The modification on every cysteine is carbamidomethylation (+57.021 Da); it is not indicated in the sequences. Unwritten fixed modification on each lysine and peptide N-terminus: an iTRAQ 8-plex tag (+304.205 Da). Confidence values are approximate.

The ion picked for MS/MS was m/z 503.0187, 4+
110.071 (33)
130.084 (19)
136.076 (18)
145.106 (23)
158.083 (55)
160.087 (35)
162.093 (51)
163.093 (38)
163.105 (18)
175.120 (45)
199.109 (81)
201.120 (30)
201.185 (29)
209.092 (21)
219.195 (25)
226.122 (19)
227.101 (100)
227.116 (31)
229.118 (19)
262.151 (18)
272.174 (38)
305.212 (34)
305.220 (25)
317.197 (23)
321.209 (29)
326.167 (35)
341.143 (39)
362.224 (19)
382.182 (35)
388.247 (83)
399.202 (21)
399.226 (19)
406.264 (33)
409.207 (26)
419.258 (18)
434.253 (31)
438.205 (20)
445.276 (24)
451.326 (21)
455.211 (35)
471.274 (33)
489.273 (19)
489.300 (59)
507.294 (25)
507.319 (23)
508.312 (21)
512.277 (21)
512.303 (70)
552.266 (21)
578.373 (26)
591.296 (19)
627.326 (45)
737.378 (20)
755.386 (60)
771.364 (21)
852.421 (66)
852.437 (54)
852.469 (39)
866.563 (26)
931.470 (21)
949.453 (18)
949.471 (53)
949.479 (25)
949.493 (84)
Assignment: TTVPEVEPPQDIHSR
Assignment confidence: 99%
Other candidates: nothing close
Share of listed intensity explained: 27%
Cleavages seen: 9 of 14
Protein: Peripherin (PRPH, A0ABI7ZKE3)
Protein positions: 472-486
Protein's organism: Felis catus
Residues the ladder does not order: V3-E7, I12-H13
Fragment ions:
* 110.071 = imm. H
* 175.120 = y1+
* 262.151 = y2+
* 382.182 = y3-NH3+
* 406.264 = b1+
* 438.205 = int. PPQD
* 489.300 = b2-H2O+
* 507.319 = b2+
* 512.303 = y4+
* 591.296 = int. PQDIH
* 627.326 = y5+
* 737.378 = y6-H2O+
* 755.386 = y6+
* 852.437 = y7+
* 931.470 = y8-H2O+
* 949.479 = y8+

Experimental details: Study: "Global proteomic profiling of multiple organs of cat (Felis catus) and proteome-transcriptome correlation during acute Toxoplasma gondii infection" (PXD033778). Taxonomy: Felis catus. Conditions of this sample: time: 7 days post-infection. enzyme=trypsin. The measurements were made on TripleTOF 5600.